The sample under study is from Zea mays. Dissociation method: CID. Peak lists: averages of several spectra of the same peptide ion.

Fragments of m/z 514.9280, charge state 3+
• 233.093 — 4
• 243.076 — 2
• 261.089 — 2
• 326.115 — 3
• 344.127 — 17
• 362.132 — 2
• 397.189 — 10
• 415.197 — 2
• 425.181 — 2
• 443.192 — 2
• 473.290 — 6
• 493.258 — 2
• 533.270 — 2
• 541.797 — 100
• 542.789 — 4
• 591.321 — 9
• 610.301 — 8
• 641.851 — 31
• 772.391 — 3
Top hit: EMTVPGRPSDQLGR, good
Share of listed intensity explained: 90%; Residues the ladder does not order: E1-M2, G6-R7, P8-D10, Q11-R14
Identified fragments: {"473.290": "y4", "772.391": "y7", "493.258": "y9++", "541.797": "y10++", "591.321": "y11++", "641.851": "y12++", "261.089": "b2", "362.132": "b3", "533.270": "y10-NH3++", "243.076": "b2-H2O", "344.127": "b3-H2O", "443.192": "b4-H2O", "233.093": "a2", "610.301": "internal PGRPSD"}